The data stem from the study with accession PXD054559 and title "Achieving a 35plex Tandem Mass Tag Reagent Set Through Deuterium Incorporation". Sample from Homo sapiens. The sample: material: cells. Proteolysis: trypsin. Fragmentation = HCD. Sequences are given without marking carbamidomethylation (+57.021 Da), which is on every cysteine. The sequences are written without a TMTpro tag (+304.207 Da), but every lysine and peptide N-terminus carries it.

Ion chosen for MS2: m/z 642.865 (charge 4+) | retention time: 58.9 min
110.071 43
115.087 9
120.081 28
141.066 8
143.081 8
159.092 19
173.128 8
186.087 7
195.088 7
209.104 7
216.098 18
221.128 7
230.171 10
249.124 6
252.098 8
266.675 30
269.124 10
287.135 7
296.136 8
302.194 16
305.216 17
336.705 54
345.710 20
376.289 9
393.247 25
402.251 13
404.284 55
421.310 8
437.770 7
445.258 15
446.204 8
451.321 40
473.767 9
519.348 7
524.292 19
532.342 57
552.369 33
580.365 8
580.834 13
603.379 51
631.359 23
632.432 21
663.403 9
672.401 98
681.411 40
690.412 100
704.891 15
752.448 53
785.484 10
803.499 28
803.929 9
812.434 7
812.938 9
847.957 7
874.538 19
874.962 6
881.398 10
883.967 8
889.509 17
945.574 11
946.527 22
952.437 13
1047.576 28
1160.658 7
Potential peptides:
1. VQASLAANTFTITGHAETK (prob. 99%)
Modifications: only the fixed ones; Chemical formula: C101[13C]14H188N26[15N]4O35; Bond coverage: 17 of 18; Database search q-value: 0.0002; Protein match: Transcription factor BTF3 (BTF3, P20290); Taxon: Homo sapiens; Precursor neutral mass: 2567.431 Da; Order not shown by the fragments: N8-T9
Fragment annotation: H immonium 110.07 | internal-AA-CO 115.09 | F immonium 120.08 | internal-AA 143.08 | internal-AN 186.09 | internal-GH 195.09 | internal-HA 209.10 | internal-NT 216.10 | internal-TF-CO 221.13 | internal-TF 249.12 | internal-QAS-H2O 269.12 | internal-QAS 287.14 | internal-TGH 296.14 | cleaved tag 305.22 | a1 376.29 | b1 404.28 | y5++ 445.26 | y1 451.32 | y6++ 473.77 | y7++ 524.29 | b2 532.34 | y2 552.37 | y8++ 580.83 | b3 603.38 | y9++ 631.36 | y3-H2O 663.40 | b4-H2O 672.40 | y3 681.41 | b4 690.41 | y10++ 704.89 | y4 752.45 | b5-H2O 785.48 | b5 803.50 | y12-NH3++ 803.93 | y12++ 812.43 | y12++ isotope 812.94 | y13++ 847.96 | b6 874.54 | y14-NH3++ 874.96 | y5 889.51 | b7 945.57 | y6 946.53 | y7 1047.58 | b9 1160.66